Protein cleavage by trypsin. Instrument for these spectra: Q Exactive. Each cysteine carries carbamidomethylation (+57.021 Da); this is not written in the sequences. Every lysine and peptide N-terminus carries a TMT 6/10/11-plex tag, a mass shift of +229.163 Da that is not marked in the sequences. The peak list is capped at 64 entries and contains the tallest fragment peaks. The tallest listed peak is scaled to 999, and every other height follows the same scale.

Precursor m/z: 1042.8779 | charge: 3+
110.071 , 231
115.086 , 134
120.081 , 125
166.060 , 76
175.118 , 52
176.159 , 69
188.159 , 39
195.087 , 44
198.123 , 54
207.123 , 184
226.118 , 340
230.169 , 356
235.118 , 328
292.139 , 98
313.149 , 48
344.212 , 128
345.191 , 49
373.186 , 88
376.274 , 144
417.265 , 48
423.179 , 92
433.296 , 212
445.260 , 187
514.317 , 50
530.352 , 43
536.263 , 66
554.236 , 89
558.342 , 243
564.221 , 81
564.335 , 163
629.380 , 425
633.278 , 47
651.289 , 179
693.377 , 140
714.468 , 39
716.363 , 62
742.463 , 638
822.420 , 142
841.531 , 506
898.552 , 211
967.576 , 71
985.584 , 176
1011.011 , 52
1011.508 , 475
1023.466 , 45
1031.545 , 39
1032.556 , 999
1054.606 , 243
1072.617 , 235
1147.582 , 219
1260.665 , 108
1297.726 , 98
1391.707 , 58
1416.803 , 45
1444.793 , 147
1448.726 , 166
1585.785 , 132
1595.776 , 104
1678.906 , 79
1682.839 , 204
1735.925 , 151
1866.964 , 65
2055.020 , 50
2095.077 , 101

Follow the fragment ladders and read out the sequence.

The 3+ precursor at m/z 1042.8779 corresponds to a neutral mass of 3125.612 Da.

y ladder from the C-terminus, baseline water + proton = 19.018:
y1 376.274: +357.256 = K(+229.16)
y2 433.296: +57.022 = G
y3 564.335: +131.039 = M
y4 693.377: +129.042 = E
y5 822.420: +129.043 = E
y7 1032.556: +210.136 = a gap that could be L/I + P
y8 1147.582: +115.026 = D
y9 1260.665: +113.083 = L/I
y10 1391.707: +131.042 = M
y11 1448.726: +57.019 = G
y12 1585.785: +137.059 = H
y13 1682.839: +97.054 = P
y ion 2055.020: +372.181 = a gap, left open
Final y -> MH+: 1071.60 = a gap, left open

b series (read from the N-terminus; start 1.007, a proton):
b1 344.212: +343.205 = N with the terminal +229.16
b2 445.260: +101.048 = T
b3 558.342: +113.082 = L/I
b4 629.380: +71.038 = A
b5 742.463: +113.083 = L/I
b6 841.531: +99.068 = V
b7 898.552: +57.021 = G
b8 985.584: +87.032 = S
b9 1072.617: +87.033 = S
b11 1297.726: +225.109 = a gap that could be P + Q
b12 1444.793: +147.067 = F
b14 1678.906: +234.113 = a gap that could be A + Y, or F + S, or H + P
b15 1735.925: +57.019 = G
b16 1866.964: +131.039 = M
b18 2095.077: +228.113 = a gap that could be D + L/I, or E + V, or M + P

Result: NTLALVGSS<gap 225.109>FPHGMLD<gap 210.136>EEMGK, incomplete where a mass is shown. Read L as L or I.

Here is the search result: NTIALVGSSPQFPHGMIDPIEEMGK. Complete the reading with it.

PQ accounts for the 225.109 gap (calc. 225.111).
PI accounts for the 210.136 gap (calc. 210.137).
The peptide's calculated mass is 3125.630 Da.

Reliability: 90%
Identified fragments: 110.071 imm. H, 120.081 imm. F, 195.087 internal HG, 198.123 internal PQ-CO, 207.123 internal PH-CO, 226.118 internal PQ, 230.169 tag ion, 235.118 internal PH, 292.139 internal PHG, 313.149 internal SPQ, 344.212 b1, 373.186 internal PQF, 376.274 y1, 417.265 a2, 423.179 internal PHGM, 433.296 y2, 445.260 b2, 530.352 a3, 536.263 internal PHGMI, 558.342 b3, 564.335 y3, 629.380 b4, 651.289 internal PHGMID, 693.377 y4, 714.468 a5, 742.463 b5, 822.420 y5, 841.531 b6, 898.552 b7, 967.576 b8-H2O, 985.584 b8, 1032.556 y7, 1054.606 b9-H2O, 1072.617 b9, 1147.582 y8, 1260.665 y9, 1297.726 b11, 1391.707 y10, 1416.803 a12, 1444.793 b12, 1448.726 y11, 1585.785 y12, 1678.906 b14, 1682.839 y13, 1735.925 b15, 1866.964 b16, 2055.020 y16, 2095.077 b18